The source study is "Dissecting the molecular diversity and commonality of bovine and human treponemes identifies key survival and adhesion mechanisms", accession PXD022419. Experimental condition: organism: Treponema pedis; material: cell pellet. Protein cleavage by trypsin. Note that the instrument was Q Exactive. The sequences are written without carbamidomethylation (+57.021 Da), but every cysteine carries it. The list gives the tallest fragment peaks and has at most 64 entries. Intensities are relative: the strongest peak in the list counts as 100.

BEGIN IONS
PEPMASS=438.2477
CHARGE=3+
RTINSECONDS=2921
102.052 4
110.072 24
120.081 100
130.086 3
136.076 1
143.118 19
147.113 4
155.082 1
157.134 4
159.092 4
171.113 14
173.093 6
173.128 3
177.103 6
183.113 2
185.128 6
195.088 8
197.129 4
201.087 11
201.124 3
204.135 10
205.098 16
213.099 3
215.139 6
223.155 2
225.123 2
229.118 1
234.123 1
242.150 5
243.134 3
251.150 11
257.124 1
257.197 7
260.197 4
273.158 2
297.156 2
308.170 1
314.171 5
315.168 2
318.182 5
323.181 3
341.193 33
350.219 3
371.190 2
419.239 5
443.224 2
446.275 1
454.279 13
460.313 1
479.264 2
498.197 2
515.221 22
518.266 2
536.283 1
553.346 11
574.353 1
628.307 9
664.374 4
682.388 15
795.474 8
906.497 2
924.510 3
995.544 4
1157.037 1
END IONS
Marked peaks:
| m/z | ion |
|---|---|
| 120.081 | imm(F) |
| 341.193 | y3 |
| 110.072 | imm(H) |
| 143.118 | int GL-CO |
| 205.098 | b2 |
| 682.388 | y6 |
| 171.113 | int GL |
| 454.279 | y4 |
| 201.087 | int AE |
| 553.346 | y5 |
| 251.150 | int LH |
| 204.135 | y2 |
| 795.474 | y7 |
| 195.088 | int HG |
| 173.093 | int AE-CO |
| 215.139 | int EI-CO |
| 177.103 | a2 |
| 185.128 | int LA |
| 242.150 | int GLA |
| 318.182 | b3 |
| 314.171 | int LAE |
| 664.374 | y6-H2O |
| 157.134 | int LA-CO |
| 147.113 | y1 |
| 924.510 | y8 |
| 201.124 | int EV-CO |
| 243.134 | int EI |
| 350.219 | int VLH |
| 323.181 | y3-H2O |
| 130.086 | y1-NH3 |
| 223.155 | int LH-CO |
| 371.190 | int GLAE |
| 479.264 | int EVLH |
| 518.266 | b5 |
| 225.123 | int EI-H2O |
| 906.497 | y8-H2O |
| 229.118 | int EV |
| 308.170 | int LHG |
Candidate sequences:
- FGLAEIEVLHGK	near certain
Formula: C61H97N15O17 | Error: +2.0 ppm | Intensity explained: 81% | Bonds covered: 10 of 11 | Observed mass: 1311.721 Da